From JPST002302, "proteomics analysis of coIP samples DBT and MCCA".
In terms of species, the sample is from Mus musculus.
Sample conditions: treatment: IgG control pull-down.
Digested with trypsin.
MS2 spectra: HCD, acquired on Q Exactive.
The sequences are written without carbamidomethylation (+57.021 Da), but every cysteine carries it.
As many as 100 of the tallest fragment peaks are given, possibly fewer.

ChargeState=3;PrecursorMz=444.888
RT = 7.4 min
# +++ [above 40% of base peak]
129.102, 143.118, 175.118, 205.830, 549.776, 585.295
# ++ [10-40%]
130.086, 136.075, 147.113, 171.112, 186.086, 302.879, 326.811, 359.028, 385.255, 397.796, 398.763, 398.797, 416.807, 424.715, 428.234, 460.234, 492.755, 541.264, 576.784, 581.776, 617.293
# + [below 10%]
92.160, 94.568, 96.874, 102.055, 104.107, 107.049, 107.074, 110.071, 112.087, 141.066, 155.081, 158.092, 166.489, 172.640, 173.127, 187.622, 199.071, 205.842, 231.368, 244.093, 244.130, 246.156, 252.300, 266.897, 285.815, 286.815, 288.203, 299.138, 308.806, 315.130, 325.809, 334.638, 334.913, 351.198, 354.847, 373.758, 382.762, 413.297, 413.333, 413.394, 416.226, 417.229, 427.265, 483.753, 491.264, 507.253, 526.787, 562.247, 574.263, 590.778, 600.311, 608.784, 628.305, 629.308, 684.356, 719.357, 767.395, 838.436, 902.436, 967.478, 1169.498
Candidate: VANEAM(+15.99)CRPIR
P(correct): 0.99
Mods: oxidation on M6; Molecular formula: C53H93N19O17S2; Calculated mass: 1331.6438 Da; Explained intensity: 46%; Backbone bonds with an ion: 8 of 10; From protein: 5-oxoprolinase (Oplah, Q8K010); Position in protein: 460-470; Species: Mus musculus; Precursor neutral mass: 1331.642 Da; Residues whose order the peaks leave open: N3-E4, C7-R8
Ions assigned: 175.12: y1, 288.20: y2, 385.26: y3, 351.20: y5^2+, 424.72: y6^2+, 460.23: y7^2+, 581.78: y9^2+, 617.29: y10^2+, 171.11: b2, 158.09: y1-17, 684.36: y5-17, 902.44: y7-17, 428.23: y7-64^2+, 549.78: y9-64^2+, 585.30: y10-64^2+, 608.78: y10-17^2+, 143.12: a2, 315.13: internal ANE, 102.06: Imm-E, 112.09: Imm-R-17